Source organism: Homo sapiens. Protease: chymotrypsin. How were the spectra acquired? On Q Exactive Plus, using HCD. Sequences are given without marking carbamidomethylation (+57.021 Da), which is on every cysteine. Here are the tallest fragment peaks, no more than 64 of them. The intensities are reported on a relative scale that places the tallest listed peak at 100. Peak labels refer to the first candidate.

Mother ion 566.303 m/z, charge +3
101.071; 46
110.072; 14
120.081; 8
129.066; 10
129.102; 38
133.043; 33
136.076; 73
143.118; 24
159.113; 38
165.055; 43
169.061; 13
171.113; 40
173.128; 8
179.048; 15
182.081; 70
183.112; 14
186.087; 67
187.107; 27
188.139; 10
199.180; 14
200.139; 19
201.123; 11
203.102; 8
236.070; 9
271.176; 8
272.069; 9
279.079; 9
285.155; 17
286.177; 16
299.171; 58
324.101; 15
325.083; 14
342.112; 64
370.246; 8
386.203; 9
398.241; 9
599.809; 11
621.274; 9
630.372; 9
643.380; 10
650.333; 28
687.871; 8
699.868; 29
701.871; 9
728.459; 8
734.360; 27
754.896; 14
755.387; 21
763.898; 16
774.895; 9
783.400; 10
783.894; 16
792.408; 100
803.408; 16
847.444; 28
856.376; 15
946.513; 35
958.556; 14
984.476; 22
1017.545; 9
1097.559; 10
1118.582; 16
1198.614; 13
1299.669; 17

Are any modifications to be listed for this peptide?
None.

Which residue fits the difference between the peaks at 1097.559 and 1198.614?
The gap amounts to 101.055; the matching residue is threonine (T) at residue mass 101.048.

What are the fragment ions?
182.081 -> y1 +Y; 342.112 -> y2 +C; 984.476 -> y8; 1097.559 -> y9 +I; 1198.614 -> y10 +T; 599.809 -> y10^2; 1299.669 -> y11 +T; 650.333 -> y11^2; 699.868 -> y12^2 +V; 763.898 -> y13^2 +Q; 792.408 -> y14^2 +G; 171.113 -> b2 +LG; 299.171 -> b3 +Q; 398.241 -> b4 +V; 324.101 -> y2-H2O; 754.896 -> y13-H2O^2; 755.387 -> y13-NH3^2; 783.400 -> y14-H2O^2; 783.894 -> y14-NH3^2; 143.118 -> a2; 271.176 -> a3; 370.246 -> a4; 173.128 -> int. VT-CO; 183.112 -> int. VT-H2O; 186.087 -> int. GQ; 201.123 -> int. VT; 203.102 -> int. TT; 285.155 -> int. GQV; 386.203 -> int. GQVT; 101.071 -> immonium Q; 133.043 -> immonium C(cam); 136.076 -> immonium Y

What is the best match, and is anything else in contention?
LGQVTTIKKGVTECY - 0.99

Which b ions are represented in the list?
b2, b3 and b4.

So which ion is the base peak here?
The ion y14^2 accounts for m/z 792.408: the last 14 residues (GQVTTIKKGVTECY), charge 2+.